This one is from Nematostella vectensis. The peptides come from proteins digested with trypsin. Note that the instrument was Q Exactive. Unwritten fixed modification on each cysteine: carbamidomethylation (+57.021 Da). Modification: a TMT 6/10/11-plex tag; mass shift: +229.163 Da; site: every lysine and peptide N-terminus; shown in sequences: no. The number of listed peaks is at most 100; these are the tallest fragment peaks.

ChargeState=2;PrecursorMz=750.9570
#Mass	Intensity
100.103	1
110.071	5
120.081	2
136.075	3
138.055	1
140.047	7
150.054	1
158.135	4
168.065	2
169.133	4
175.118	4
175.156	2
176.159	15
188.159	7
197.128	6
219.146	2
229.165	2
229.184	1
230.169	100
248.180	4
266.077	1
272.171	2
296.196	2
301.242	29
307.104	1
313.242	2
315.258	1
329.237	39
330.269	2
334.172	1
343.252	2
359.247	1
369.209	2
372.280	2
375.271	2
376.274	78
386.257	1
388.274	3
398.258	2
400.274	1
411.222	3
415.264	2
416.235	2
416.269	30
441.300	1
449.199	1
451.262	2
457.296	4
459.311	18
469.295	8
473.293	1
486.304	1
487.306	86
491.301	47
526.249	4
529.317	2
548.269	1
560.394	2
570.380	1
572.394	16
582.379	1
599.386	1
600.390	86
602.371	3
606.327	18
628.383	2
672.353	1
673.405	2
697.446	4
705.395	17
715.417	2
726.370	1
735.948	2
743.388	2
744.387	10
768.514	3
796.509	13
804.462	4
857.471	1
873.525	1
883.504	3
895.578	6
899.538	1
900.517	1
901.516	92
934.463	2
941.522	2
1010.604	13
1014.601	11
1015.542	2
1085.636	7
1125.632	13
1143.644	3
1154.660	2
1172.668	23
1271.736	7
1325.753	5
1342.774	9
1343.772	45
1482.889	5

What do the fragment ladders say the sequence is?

The neutral mass of the precursor (m/z 750.9570, 2+) is 1499.899 Da.

With water plus a proton (19.018) as the starting point, the y ladder from the C-terminus reads:
y1 376.274: +357.256 = K(+229.16)
y2 491.301: +115.027 = D
y3 606.327: +115.026 = D
y4 705.395: +99.068 = V
y5 804.462: +99.067 = V
y6 901.516: +97.054 = P
y7 1014.601: +113.085 = L/I
y8 1085.636: +71.035 = A
y9 1172.668: +87.032 = S
End of the y ladder to MH+: 328.24 = V with the terminal +229.16

b series (read from the N-terminus; start 1.007, a proton):
b1 329.237: +328.230 = V with the terminal +229.16
b2 416.269: +87.032 = S
b3 487.306: +71.037 = A
b4 600.390: +113.084 = L/I
b5 697.446: +97.056 = P
b6 796.509: +99.063 = V
b7 895.578: +99.069 = V
b8 1010.604: +115.026 = D
b9 1125.632: +115.028 = D
Difference between MH+ less water and the last b ion: 357.26 = K(+229.16)

Result: VSALPVVDDK, 1499.896 Da (calculated). Telling L from I takes more than these masses.

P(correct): 99%
Assignments:
376.274  y1
491.301  y2
606.327  y3
705.395  y4
804.462  y5
901.516  y6
451.262  y6(2+)
1014.601  y7
1085.636  y8
1172.668  y9
329.237  b1
416.269  b2
487.306  b3
600.390  b4
697.446  b5
796.509  b6
895.578  b7
1010.604  b8
1125.632  b9
359.247  y1-17
473.293  y2-18
883.504  y6-18
1154.660  y9-18
398.258  b2-18
469.295  b3-18
582.379  b4-18
301.242  a1
388.274  a2
459.311  a3
572.394  a4
768.514  a6
169.133  internal-PV-28
197.128  internal-PV
296.196  internal-PVV
369.209  internal-SALP
411.222  internal-PVVD
526.249  internal-PVVDD
230.169  cleaved tag